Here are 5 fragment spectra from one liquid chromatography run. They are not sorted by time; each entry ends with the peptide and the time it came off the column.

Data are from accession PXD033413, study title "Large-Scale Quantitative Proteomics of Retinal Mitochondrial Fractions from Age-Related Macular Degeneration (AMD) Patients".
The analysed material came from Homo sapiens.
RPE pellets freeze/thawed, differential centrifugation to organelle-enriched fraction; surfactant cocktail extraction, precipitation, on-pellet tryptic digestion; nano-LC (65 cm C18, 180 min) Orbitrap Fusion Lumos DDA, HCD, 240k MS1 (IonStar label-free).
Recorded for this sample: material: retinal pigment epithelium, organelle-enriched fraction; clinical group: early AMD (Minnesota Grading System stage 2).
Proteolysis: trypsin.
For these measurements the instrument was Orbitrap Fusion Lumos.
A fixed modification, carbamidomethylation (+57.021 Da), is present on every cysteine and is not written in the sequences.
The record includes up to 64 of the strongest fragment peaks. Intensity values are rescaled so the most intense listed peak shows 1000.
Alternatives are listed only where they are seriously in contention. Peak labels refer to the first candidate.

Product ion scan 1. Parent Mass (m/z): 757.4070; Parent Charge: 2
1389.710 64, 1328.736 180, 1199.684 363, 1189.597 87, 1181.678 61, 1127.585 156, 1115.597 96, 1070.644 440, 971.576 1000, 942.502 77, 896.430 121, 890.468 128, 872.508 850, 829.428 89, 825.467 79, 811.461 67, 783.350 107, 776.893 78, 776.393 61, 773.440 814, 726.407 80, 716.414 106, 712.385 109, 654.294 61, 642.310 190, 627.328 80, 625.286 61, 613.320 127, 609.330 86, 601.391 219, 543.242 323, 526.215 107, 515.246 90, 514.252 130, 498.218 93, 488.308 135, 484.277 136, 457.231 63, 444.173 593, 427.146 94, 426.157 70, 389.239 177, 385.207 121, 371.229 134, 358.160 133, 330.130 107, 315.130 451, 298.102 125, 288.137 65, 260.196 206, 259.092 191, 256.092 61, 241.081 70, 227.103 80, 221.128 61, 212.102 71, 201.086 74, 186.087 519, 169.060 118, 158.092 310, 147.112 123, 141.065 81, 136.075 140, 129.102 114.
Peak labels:
- y9, 971.58
- y8, 872.51
- y7, 773.44
- b4, 444.17
- b2, 186.09
- b3, 315.13
- y10, 1070.64
- y11, 1199.68
- b5, 543.24
- a2, 158.09
- y5, 601.39
- y2, 260.20
- internal EE, 259.09
- b6, 642.31
- y12, 1328.74
- y3, 389.24
- y4, 488.31
- y3-H2O, 371.23
- internal EEV, 358.16
- b3-NH3, 298.10
- y1, 147.11
- internal VGDL, 385.21
- b2-NH3, 169.06
- y1-H2O, 129.10
- internal AEE, 330.13
- b5-NH3, 526.22
- y6, 716.41
- b4-NH3, 427.15
- a5, 515.25
- internal AE, 201.09
- b4-H2O, 426.16
- internal EE-H2O, 241.08
- internal EEVV, 457.23
- y11-H2O, 1181.68
- b6-NH3, 625.29
Best hit: NAEEVVVGDLVEIK
Confidence: 0.99
Alternative assignments: none found
RT (min): 104.4

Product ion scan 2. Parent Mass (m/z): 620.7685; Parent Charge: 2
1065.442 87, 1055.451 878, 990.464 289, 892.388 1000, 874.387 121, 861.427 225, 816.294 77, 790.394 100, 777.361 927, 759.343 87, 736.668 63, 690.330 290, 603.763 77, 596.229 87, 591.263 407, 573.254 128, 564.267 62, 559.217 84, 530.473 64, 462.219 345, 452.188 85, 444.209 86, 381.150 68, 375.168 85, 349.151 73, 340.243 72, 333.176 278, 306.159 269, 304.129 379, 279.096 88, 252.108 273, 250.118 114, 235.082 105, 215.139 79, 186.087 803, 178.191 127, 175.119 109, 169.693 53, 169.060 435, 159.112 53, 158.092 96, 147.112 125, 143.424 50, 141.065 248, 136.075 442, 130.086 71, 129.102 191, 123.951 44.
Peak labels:
- y8, 892.39
- y7, 777.36
- y9, 1055.45
- b2, 186.09
- imm. Y, 136.08
- b2-NH3, 169.06
- y5, 591.26
- y4, 462.22
- y6, 690.33
- y3, 333.18
- y1-H2O, 129.10
- y5-H2O, 573.25
- y1, 147.11
- a2, 158.09
- internal YD, 279.10
- y4-H2O, 444.21
- b3, 349.15
- y1-NH3, 130.09
Best hit: ANYDSVEEGEK
Confidence: 0.99
Alternative assignments: none found
RT (min): 24.2

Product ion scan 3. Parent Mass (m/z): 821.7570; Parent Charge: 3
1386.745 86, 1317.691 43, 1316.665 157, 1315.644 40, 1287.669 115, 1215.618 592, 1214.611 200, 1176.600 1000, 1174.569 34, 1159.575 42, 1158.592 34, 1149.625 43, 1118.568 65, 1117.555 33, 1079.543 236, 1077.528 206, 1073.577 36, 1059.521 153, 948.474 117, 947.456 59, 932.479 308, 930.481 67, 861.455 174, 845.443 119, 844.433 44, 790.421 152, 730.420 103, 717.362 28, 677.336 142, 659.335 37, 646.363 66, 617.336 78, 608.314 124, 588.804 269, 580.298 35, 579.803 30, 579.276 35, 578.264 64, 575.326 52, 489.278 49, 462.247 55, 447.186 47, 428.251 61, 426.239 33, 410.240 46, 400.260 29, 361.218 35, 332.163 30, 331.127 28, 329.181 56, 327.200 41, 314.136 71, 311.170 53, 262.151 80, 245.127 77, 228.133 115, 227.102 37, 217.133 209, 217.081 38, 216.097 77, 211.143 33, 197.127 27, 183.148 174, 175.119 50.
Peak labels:
- y10, 1176.60
- y8, 932.48
- y10++, 588.80
- y9, 1079.54
- b10, 1077.53
- internal PI-CO, 183.15
- b8, 861.46
- b10-H2O, 1059.52
- b7, 790.42
- b6, 677.34
- y7, 845.44
- b12, 1287.67
- internal QV, 228.13
- y6, 730.42
- y12, 1386.75
- y2, 262.15
- y5, 617.34
- y2-NH3, 245.13
- b2, 216.10
- internal SEP, 314.14
- b9-H2O, 930.48
- internal PHQVLA, 646.36
- b5, 578.26
- internal PHQV, 462.25
- internal PHQVL, 575.33
- y1, 175.12
- y4, 489.28
- internal PFSD, 447.19
- b8-NH3, 844.43
- y10-NH3, 1159.58
- internal SE, 217.08
- internal EP, 227.10
- y3, 361.22
- b11-NH3++, 579.28
- y10-H2O, 1158.59
- internal PI, 211.14
- y10-H2O++, 579.80
- internal PFS, 332.16
Best hit: SQPHQVLASEPIPFSDLQQVSR
Confidence: 0.99
Alternative assignments: none found
RT (min): 94.1

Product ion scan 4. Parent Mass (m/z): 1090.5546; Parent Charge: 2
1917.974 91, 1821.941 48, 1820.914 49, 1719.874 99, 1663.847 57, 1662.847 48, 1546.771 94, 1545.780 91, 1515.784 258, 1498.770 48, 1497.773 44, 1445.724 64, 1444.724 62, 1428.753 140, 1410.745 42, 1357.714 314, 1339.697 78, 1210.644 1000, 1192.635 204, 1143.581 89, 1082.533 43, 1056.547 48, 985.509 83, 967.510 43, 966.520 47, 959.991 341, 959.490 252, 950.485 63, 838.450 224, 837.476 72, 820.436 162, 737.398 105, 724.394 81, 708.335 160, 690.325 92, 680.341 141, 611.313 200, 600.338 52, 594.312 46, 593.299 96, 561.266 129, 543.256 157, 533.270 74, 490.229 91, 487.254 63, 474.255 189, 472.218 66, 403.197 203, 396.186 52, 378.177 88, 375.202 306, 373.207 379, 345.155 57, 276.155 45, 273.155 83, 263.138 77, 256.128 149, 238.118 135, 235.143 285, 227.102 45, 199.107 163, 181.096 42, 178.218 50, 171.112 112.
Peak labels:
- y10, 1210.64
- y3, 373.21
- y17++ iso1, 959.99
- y11, 1357.71
- a2, 235.14
- y13, 1515.78
- y17++, 959.49
- y10-H2O, 1192.64
- internal PTGF, 403.20
- y5, 611.31
- y4, 474.26
- internal PT, 199.11
- internal PTG, 256.13
- y12, 1428.75
- internal PTG-H2O, 238.12
- internal PTGFSA, 561.27
- internal PT-CO, 171.11
- internal PFELLH, 737.40
- y15, 1719.87
- y5-H2O, 593.30
- internal PTGFS, 490.23
- y17, 1917.97
- y6, 724.39
- y11-H2O, 1339.70
- b2, 263.14
- y7, 837.48
- internal PFEL, 487.25
- y17-H2O++, 950.49
- y14 iso1, 1663.85
- internal PFELL, 600.34
- y16, 1820.91
- y14, 1662.85
- y13-H2O iso1, 1498.77
- y8, 966.52
- y2, 276.16
- internal PE, 227.10
- y13-H2O, 1497.77
- y12-H2O, 1410.75
- internal PT-H2O, 181.10
Best hit: YVPTGFSAFPFELLHTPEK
Confidence: 0.99
Alternative assignments: none found
RT (min): 138.5

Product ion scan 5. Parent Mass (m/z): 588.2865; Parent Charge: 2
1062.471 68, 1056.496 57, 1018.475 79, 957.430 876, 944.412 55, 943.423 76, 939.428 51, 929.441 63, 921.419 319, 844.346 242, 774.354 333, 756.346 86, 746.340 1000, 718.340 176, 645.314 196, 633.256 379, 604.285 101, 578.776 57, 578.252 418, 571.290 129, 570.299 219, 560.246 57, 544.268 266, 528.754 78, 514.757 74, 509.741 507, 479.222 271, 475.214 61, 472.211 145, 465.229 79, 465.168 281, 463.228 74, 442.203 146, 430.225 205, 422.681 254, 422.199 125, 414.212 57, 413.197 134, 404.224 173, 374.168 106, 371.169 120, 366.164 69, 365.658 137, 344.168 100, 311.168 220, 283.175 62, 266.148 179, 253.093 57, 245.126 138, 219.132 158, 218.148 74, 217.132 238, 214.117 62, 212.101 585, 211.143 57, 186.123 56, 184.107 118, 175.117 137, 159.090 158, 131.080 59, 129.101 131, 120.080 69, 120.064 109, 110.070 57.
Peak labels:
- b7, 746.34
- b9, 957.43
- b5, 578.25
- internal PDHDPA, 633.26
- internal PDHD, 465.17
- b9++, 479.22
- internal PNV, 311.17
- y4, 430.23
- internal PAP, 266.15
- a7, 718.34
- y2, 219.13
- y4-NH3, 413.20
- b8++, 422.20
- y1, 120.06
- b10++, 528.75
- b4, 463.23
- y10, 1062.47
- a9, 929.44
- b5-H2O, 560.25
- b2, 211.14
- imm. H, 110.07
- b10, 1056.50
- b9-H2O, 939.43
Best hit: IPDHDPAPNVT
Confidence: 0.99
Alternative assignments: none found
RT (min): 32.4